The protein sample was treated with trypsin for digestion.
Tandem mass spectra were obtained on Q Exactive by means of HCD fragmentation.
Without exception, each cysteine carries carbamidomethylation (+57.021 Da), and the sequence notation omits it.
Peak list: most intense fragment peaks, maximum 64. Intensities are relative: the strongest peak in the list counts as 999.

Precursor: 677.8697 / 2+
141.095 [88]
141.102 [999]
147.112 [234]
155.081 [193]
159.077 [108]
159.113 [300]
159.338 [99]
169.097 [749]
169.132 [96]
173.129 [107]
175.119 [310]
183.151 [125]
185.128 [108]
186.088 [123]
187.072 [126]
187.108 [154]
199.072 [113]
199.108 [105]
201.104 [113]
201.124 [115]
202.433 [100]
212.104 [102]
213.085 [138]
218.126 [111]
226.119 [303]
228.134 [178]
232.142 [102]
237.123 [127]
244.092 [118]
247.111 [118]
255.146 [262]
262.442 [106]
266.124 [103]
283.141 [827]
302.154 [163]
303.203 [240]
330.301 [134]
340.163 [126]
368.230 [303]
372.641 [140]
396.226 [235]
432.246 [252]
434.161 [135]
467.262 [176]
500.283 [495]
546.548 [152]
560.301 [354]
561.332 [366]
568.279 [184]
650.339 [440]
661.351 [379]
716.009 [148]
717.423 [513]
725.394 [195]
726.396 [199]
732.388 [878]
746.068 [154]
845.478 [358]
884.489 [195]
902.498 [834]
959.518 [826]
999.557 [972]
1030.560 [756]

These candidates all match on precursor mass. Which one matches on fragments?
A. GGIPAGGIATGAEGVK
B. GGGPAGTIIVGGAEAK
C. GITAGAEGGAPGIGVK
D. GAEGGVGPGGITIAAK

A, that is, GGIPAGGIATGAEGVK. How many b and y ions match? 12 for A, 2 for B, 3 for C and 1 for D.

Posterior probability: 99%
Marked peaks: y1 = 147.112; int AGG = 186.088; int PAG = 226.119; b3 = 228.134; int PAGG = 283.141; y3 = 303.203; a5 = 368.230; b5 = 396.226; y4 = 432.246; int PAGGIA = 467.262; y6 = 560.301; y7 = 661.351; y8 = 732.388; y9 = 845.478; y10-H2O = 884.489; y10 = 902.498; y11 = 959.518; y12 = 1030.560